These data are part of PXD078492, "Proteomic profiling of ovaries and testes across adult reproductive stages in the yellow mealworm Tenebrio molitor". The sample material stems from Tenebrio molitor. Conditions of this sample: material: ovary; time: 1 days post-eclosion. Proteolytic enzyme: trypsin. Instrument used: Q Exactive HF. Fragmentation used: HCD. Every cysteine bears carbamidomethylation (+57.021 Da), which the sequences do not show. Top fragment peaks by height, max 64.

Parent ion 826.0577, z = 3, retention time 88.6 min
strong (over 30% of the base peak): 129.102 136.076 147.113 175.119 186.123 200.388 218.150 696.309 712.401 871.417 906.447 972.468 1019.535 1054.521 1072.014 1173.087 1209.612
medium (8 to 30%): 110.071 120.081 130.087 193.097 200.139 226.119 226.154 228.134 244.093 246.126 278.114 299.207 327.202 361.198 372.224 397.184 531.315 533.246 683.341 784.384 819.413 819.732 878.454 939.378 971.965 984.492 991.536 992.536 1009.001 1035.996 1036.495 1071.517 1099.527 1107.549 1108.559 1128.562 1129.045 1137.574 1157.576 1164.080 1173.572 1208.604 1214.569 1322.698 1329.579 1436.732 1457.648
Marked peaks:
- y1 +R, 175.119
- y2 +W, 361.198
- y5 +GHQ, 683.341
- y6 +T, 784.384
- y7 +S, 871.417
- y8 +L, 984.492
- y9 +D, 1099.527
- y11 +DD, 1329.579
- y12 +Q, 1457.648
- y16^2, 972.468
- b4, 533.246
- b5 +Y, 696.309
- b6^2 +P, 397.184
- b7 +L, 906.447
- b8 +I, 1019.535
- a7, 878.454
- a8, 991.536
- imm. H, 110.071
- imm. F, 120.081
- imm. Y, 136.076
- a8 isotope, 992.536
Best match: FRNDYPLIQDDDLSTGHQWR (confidence 0.99)
Chemical formula: C109H158N32O35; Calculated monoisotopic mass: 2475.1567 Da; Error: -2.2 ppm; Backbone bonds with an ion: 13 of 19; Organism: Tenebrio molitor; Precursor neutral mass: 2475.151 Da